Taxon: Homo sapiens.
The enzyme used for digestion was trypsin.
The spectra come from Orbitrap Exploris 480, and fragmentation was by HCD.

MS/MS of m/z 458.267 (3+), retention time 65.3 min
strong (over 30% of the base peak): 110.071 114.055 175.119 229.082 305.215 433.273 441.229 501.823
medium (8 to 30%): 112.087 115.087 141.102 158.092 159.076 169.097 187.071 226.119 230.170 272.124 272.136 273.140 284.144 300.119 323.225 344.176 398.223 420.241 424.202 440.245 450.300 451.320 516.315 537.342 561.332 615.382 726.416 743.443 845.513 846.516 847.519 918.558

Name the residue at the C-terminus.
It is arginine (R).

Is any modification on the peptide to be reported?
Yes. The peptide carries the following: acetylation on the N-terminus and a TMTpro tag on K9.

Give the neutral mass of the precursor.
That works out to 1371.779 Da: (m/z − 1.00728) × 3.

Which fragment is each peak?
175.12 y1+ | 501.82 y6++ | 537.34 y7++ | 114.06 b1+ | 229.08 b2+ | 300.12 b3+ | 158.09 y1-NH3+ | 272.12 a3+ | 112.09 immonium R-NH3 | 305.22 intact tag

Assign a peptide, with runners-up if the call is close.
[+42.0106]-ADAAPQLGK[+304.2071]R
Confidence in the match: 99%
Close rivals: -

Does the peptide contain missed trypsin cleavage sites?
Missed after K9; count 1.